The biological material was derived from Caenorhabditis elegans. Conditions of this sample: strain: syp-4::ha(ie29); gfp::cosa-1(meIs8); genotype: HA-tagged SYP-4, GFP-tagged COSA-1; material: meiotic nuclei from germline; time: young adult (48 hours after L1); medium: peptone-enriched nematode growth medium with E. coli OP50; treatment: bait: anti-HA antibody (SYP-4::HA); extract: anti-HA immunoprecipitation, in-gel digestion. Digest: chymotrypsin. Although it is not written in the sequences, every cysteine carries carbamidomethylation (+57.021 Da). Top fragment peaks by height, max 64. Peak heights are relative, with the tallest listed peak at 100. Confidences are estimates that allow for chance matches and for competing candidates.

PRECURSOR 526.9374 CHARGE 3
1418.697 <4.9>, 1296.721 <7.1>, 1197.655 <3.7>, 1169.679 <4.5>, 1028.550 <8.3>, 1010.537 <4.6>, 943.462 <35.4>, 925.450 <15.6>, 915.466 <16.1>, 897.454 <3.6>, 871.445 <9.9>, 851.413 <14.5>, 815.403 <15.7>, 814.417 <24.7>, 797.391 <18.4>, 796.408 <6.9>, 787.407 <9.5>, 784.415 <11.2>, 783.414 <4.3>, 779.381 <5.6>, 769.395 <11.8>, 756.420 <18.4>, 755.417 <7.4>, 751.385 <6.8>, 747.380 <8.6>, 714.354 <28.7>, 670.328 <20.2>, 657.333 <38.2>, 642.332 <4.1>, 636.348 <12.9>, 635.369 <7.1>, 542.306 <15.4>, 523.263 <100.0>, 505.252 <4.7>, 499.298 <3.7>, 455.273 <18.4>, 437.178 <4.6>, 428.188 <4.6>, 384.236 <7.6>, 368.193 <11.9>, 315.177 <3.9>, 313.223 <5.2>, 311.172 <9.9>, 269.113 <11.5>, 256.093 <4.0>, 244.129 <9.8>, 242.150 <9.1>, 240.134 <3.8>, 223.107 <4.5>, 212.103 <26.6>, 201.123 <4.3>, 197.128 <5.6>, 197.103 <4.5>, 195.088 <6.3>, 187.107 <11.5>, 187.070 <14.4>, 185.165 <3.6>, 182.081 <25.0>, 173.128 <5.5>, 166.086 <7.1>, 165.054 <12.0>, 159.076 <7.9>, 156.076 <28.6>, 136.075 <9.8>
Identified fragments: 156.076 is y1 +H | 523.263 is y5 | 636.348 is y6 +L | 384.236 is b4 | 455.273 is b5 +A | 542.306 is b6 +S | 657.333 is b7 +D | 714.354 is b8 +G | 815.403 is b9 +T | 943.462 is b10 +Q | 195.088 is y2-H2O | 747.380 is y7-NH3 | 197.103 is b2-NH3 | 797.391 is b9-H2O | 925.450 is b10-H2O | 787.407 is a9 | 915.466 is a10 | 159.076 is int AS | 212.103 is int PN | 242.150 is int QL | 311.172 is int PNV | 368.193 is int PNVG
Call: GRVAASDGTQLPNVGH
How sure: 0.99
Elemental formula: C65H107N23O23
Calculated monoisotopic mass: 1577.7910 Da
Precursor mass error: -0.4 ppm
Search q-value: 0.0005
Protein: Probable GMP synthase [glutamine-hydrolyzing] (gmps-1, Q09580)
Organism: Caenorhabditis elegans
Neutral mass: 1577.790 Da